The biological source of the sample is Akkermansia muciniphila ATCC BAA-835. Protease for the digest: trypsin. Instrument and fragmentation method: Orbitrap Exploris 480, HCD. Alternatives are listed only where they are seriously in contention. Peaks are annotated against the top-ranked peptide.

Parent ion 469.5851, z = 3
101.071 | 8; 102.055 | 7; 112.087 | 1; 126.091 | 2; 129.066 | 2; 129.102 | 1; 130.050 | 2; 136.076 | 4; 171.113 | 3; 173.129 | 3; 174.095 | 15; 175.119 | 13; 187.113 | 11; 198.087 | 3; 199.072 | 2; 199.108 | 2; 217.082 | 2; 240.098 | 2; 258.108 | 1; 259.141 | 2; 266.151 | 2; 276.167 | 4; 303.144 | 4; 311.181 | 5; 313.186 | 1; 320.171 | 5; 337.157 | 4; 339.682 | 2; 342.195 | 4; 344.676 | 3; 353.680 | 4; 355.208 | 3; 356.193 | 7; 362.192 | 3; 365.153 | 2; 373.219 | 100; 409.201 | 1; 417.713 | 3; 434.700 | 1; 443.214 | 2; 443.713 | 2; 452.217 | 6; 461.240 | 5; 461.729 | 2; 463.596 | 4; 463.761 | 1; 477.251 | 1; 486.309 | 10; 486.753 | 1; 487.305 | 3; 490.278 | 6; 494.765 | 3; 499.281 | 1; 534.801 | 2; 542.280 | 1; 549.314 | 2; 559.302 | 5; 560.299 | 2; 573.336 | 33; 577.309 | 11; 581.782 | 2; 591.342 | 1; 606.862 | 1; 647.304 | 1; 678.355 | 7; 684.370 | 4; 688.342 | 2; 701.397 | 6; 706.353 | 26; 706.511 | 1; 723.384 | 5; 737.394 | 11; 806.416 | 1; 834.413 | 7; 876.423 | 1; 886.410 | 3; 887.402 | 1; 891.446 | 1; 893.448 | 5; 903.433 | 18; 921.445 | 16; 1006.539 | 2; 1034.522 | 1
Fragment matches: 101.071 imm Q | 102.055 imm E | 112.087 imm R-NH3 | 136.076 imm Y | 171.113 internal-LG | 175.119 y1 | 187.113 y3 2+ | 199.072 internal-SE-H2O | 199.108 internal-PT | 217.082 internal-SE | 240.098 internal-EQ-H2O | 258.108 internal-EQ | 259.141 y2-NH3 | 276.167 y2 | 303.144 b2-NH3 | 320.171 b2 | 342.195 y6-H2O 2+ | 344.676 b6-H2O 2+ | 353.680 b6 2+ | 355.208 y3-H2O | 356.193 y3-NH3 | 373.219 y3 | 409.201 b7-NH3 2+ | 417.713 b7 2+ | 452.217 b8-H2O 2+ | 486.309 y4 | 490.278 b4 | 549.314 a5 | 559.302 b5-H2O | 573.336 y5 | 577.309 b5 | 678.355 a6 | 684.370 y6-NH3 | 688.342 b6-H2O | 701.397 y6 | 706.353 b6 | 806.416 a7 | 834.413 b7 | 893.448 a8 | 903.433 b8-H2O | 921.445 b8 | 1006.539 a9 | 1034.522 b9
Match: YRLGSEQSIPTR [almost certain]
Elemental formula: C60H99N19O20
Monoisotopic mass: 1405.7314 Da
Precursor error: +1.5 ppm
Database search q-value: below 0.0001
Source protein: Prepilin-type N-terminal cleavage/methylation domain-containing protein (Amuc_1583, B2ULL6)
Stretches of unproven order: Y1-R2, L3-G4